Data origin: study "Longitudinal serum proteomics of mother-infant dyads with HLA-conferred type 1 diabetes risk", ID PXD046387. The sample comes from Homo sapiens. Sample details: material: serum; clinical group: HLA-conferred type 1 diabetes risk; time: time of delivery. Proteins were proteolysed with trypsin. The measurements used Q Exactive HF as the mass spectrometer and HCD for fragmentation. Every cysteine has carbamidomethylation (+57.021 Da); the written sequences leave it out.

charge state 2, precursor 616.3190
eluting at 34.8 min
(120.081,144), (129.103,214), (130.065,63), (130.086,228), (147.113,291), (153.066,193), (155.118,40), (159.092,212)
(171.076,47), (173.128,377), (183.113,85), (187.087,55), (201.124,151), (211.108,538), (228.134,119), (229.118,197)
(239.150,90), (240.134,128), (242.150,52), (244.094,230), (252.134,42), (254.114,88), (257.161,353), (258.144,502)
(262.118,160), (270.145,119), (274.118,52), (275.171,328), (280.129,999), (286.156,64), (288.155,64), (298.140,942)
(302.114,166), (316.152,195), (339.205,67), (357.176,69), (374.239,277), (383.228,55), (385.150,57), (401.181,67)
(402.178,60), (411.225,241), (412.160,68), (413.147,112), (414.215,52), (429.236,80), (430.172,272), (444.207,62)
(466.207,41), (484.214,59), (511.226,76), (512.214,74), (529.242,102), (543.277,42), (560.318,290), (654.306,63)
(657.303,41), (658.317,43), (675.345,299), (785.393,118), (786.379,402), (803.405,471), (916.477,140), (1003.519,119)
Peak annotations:
y1 +K: 147.113
y2 +Q: 275.171
y3 +V: 374.239
y4 +W: 560.318
y5 +D: 675.345
y6 +Q: 803.405
y8 +SI: 1003.519
b2 +(+27.99)-VT: 229.118
b3 +S: 316.152
b4 +I: 429.236
y1-H2O: 129.103
y1-NH3: 130.086
y2-H2O: 257.161
y2-NH3: 258.144
y5-NH3: 658.317
y6-H2O: 785.393
y6-NH3: 786.379
b2-H2O: 211.108
b3-H2O: 298.140
b4-H2O: 411.225
b6-H2O: 654.306
a2: 201.124
a3: 288.155
internal VQ: 228.134
internal IQ: 242.150
internal QD: 244.094
internal DW-CO: 274.118
internal WV: 286.156
internal DW: 302.114
internal IQD: 357.176
internal DWV: 401.181
internal WVQ: 414.215
internal QDW: 430.172
internal SIQD: 444.207
internal QDWV: 529.242
immonium W: 159.092
Interpretation: (+27.99)-VTSIQDWVQK (probable)
Modified residues: formylation on the N-terminus
Elemental formula: C55H86N14O18
Theoretical neutral mass: 1230.6245 Da
Precursor error: -0.8 ppm
Explained intensity: 69%
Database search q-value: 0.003